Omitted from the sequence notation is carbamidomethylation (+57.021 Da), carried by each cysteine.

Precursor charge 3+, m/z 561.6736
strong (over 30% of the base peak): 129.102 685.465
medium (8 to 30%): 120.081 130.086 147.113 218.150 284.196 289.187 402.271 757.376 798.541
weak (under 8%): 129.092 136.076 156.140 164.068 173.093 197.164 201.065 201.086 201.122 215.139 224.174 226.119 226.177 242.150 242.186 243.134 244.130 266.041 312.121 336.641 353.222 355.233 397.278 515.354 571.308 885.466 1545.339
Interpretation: KLEAEADKIGLLLAAK (prob. 99%)
Mods: none
Chemical formula: C76H135N19O23
Theoretical neutral mass: 1681.9978 Da
Cleavages seen: 10 of 15
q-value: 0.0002
Protein's organism: Homo sapiens
Interpreted peaks: 129.102 [y1-H2O]; 130.086 [y1-NH3]; 147.113 [y1]; 173.093 [internal EA-CO]; 201.086 [internal EA]; 201.122 [y2-NH3]; 215.139 [internal LE-CO]; 218.150 [y2]; 224.174 [b2-H2O]; 242.186 [b2]; 243.134 [internal LE]; 244.130 [internal DK]; 284.196 [internal IGL]; 289.187 [y3]; 353.222 [b3-H2O]; 397.278 [internal IGLL]; 402.271 [y4]; 515.354 [y5]; 571.308 [b5]; 685.465 [y7]; 757.376 [b7]; 798.541 [y8]; 885.466 [b8]

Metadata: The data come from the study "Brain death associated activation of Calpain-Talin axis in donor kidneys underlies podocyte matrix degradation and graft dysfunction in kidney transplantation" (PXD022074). Material from Homo sapiens was analysed. Experimental condition: run type: fraction series; material: kidney cortex biopsy, pooled; fraction: gel slice 16. For digestion, trypsin was used. Source instrument: Q Exactive HF.